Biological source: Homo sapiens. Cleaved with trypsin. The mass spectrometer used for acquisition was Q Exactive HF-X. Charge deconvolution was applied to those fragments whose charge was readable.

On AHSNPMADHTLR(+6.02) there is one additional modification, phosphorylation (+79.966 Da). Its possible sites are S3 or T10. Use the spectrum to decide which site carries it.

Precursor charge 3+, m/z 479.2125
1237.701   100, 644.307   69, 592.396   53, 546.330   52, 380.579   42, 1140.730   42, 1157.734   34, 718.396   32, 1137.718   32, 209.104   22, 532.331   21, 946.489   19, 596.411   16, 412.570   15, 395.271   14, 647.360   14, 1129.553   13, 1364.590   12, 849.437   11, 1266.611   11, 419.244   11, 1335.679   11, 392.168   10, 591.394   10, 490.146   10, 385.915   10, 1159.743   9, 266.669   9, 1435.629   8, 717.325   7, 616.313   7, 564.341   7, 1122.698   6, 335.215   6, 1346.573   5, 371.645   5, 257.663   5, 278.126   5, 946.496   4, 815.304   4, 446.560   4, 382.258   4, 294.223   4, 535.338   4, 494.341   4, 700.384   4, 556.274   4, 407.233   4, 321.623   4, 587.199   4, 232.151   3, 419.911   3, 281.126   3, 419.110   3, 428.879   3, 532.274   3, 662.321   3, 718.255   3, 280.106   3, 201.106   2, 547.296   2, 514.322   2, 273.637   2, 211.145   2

Localized to S3: AHS(+79.97)NPMADHTLR(+6.02). The ion evidence from y(4) at 532.331, y(6) at 718.396 and y(8) at 946.489 matches a modified S3 and not a modification on T10.

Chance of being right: 99%
Explained peaks:
y(2) 294.223
y(3) 395.271
y(4) 532.331
y(4) 2+ 266.669
y(5) 647.360
y(6) 718.396
y(7) 849.437
y(8) 946.489
y(11) 1364.590
b(2) 209.104
b(4) 490.146
b(5) 587.199
y(4)-H2O 514.322
y(4)-H2O 2+ 257.663
y(6)-H2O 700.384
y(10)-H3PO4 1129.553
y(11)-H3PO4 1266.611
y(11)-H2O 1346.573
b(3)-H3PO4 278.126
b(4)-H3PO4 392.168
precursor 1435.629
HS(+79.97)N internal 419.110